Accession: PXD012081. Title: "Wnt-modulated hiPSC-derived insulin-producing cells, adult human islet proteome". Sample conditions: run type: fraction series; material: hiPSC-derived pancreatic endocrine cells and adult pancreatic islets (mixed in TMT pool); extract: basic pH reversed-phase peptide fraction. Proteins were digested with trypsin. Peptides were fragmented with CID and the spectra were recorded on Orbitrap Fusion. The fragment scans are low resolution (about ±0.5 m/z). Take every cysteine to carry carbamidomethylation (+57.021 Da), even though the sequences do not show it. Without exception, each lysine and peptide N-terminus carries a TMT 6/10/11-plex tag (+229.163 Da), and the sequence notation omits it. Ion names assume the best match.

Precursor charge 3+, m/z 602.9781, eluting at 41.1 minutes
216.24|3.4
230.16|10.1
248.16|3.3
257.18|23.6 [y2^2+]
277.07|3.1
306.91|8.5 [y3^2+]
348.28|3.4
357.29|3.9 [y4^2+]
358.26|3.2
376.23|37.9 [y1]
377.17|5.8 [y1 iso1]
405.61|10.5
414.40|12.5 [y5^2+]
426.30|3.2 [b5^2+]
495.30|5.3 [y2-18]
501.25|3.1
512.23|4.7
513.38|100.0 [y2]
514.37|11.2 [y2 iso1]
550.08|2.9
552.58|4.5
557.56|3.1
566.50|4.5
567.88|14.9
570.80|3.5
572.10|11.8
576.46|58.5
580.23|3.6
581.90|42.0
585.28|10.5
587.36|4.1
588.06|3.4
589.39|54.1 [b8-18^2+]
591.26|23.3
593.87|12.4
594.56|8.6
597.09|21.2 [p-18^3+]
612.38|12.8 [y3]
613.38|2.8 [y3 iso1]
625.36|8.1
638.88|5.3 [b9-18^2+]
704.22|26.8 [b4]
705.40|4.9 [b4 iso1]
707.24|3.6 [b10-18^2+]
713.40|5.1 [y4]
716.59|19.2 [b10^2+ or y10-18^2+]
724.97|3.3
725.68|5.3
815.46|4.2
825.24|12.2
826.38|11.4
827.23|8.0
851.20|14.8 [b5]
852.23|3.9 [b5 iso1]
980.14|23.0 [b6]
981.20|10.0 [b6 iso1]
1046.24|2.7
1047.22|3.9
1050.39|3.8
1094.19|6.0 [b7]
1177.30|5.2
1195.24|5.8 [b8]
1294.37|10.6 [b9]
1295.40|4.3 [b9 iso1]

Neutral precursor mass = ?
It is 1805.912 Da, since (m/z − 1.00728) × 3 gives that value.

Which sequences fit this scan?
1. QGCEFENTVHK	secure